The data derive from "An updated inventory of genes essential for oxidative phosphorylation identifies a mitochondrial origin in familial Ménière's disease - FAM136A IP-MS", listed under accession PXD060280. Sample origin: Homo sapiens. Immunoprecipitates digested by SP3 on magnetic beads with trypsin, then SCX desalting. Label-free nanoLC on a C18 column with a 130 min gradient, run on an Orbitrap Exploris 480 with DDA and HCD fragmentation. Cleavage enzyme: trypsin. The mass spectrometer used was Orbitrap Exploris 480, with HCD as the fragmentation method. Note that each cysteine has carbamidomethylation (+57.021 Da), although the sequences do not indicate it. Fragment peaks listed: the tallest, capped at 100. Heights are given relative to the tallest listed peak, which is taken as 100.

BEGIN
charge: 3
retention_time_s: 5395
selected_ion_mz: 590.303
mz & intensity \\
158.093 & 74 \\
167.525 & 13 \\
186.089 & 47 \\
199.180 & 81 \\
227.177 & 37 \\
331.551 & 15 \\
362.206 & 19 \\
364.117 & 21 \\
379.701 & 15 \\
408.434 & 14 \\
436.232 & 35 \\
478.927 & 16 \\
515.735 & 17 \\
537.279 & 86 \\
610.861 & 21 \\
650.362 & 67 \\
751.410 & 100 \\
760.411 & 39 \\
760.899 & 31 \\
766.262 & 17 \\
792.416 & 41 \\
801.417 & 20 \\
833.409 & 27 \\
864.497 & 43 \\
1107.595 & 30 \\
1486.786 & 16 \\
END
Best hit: NASEM(ox)IDKLTLTFNR 0.99
PTMs: oxidation on M5
Calculated monoisotopic mass: 1767.8825 Da
Bond coverage: 7 of 14
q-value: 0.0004
Protein match: ATP synthase F(1) complex subunit gamma, mitochondrial (ATP5F1C, P36542)
Organism: Homo sapiens
What each peak is:
mz,ion
158.093,a2
186.089,b2
362.206,int. LTF
364.117,int. SEM(ox)
436.232,y3
537.279,y4
610.861,y10++
650.362,y5
751.410,y6
760.411,y13-CH4SO++
792.416,y13++
864.497,y7